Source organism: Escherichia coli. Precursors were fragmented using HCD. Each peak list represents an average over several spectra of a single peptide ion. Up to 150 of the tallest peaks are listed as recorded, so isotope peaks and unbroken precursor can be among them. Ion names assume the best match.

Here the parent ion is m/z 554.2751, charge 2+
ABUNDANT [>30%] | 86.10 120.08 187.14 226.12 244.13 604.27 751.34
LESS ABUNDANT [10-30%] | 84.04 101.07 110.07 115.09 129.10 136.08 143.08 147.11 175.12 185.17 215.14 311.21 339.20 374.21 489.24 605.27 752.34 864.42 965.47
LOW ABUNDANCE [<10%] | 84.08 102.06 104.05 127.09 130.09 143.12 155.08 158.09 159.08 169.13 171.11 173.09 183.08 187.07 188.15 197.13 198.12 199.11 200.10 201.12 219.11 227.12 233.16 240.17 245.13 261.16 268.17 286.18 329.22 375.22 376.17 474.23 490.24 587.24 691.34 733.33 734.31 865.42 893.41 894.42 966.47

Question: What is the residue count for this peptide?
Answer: Its length is 10 residues.

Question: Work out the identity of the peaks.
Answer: 751.34 (y6), 86.10 (imm L/I), 187.14 (internal-TL-CO), 604.27 (y5), 226.12 (b3-H2O), 244.13 (b3), 120.08 (imm F), 489.24 (y4), 374.21 (y3), 752.34 (y6 isotope), 175.12 (y1), 143.08 (b2), 215.14 (internal-TL), 864.42 (y7), 115.09 (a2), 339.20 (b4-H2O), 101.07 (imm Q), 84.04 (imm Q-NH3), 965.47 (y8), 605.27 (y5 isotope), 197.13 (internal-TL-H2O), 865.42 (y7 isotope), 233.16 (internal-LF-CO), 268.17 (internal-ATL-H2O), 376.17 (y6^2), 245.13 (b3 isotope), 200.10 (internal-AQ), 173.09 (internal-AT), 155.08 (internal-AT-H2O), 490.24 (y4 isotope), 158.09 (y1-NH3), 587.24 (y5-NH3), 474.23 (y8-H2O^2), 966.47 (y8 isotope), 286.18 (internal-ATL), 188.15 (internal-TL-CO isotope), 375.22 (y3 isotope), 159.08 (internal-DA-CO), 261.16 (internal-LF), 733.33 (y6-H2O), 187.07 (internal-DA), 227.12 (b3-H2O isotope)

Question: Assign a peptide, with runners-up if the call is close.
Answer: AATLFN[+0.9840]DAQR (confident, 99%)

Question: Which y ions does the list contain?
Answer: y1, y3, y4, y5, y6, y7 and y8.

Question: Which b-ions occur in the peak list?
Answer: b2 and b3.

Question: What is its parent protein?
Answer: Aminomethyltransferase (gcvT, P27248), residues 156 to 165.

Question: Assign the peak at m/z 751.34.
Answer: At m/z 751.34: y6, corresponding to the last 6 residues (FNDAQR), charge 1+.